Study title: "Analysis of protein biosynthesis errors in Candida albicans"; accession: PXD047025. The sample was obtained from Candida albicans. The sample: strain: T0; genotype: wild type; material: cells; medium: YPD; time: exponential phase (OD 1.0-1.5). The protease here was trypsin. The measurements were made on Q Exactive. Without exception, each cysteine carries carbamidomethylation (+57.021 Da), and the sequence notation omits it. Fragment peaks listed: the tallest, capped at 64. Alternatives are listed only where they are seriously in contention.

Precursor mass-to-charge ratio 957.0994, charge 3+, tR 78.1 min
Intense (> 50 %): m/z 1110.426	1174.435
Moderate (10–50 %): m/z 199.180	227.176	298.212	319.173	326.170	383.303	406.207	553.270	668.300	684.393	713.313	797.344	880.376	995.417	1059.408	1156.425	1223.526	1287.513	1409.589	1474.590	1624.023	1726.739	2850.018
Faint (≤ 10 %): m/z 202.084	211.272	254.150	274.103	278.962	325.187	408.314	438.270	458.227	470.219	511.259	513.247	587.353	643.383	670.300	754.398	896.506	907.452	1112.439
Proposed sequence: LLAISADPVEANSDWIDDM[Oxidation]EDFSGSR
How sure: fairly confident, 90%
Modifications: oxidation on M19 | Share of listed intensity explained: 63% | Bond coverage: 11 of 25 | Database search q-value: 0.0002 | From protein: Thioredoxin peroxidase (PRX1, Q5A5A0) | Position in protein: 90-115 | Neutral mass: 2868.276 Da | Residues whose order the peaks leave open: I4-D7, P8-W15, D18-M19, G24-R26
Explained peaks:
| m/z | ion |
|---|---|
| 319.17 | y3 |
| 406.21 | y4 |
| 553.27 | y5 |
| 668.30 | y6 |
| 797.34 | y7 |
| 1059.41 | y9 |
| 1174.44 | y10 |
| 1287.51 | y11 |
| 227.18 | b2 |
| 298.21 | b3 |
| 684.39 | b7 |
| 880.38 | y8-CH4SO |
| 1156.43 | y10-H2O |
| 1223.53 | y11-CH4SO |
| 1409.59 | y12-CH4SO |
| 199.18 | a2 |
| 202.08 | internal NS |
| 274.10 | internal SAD |
| 326.17 | internal PVE |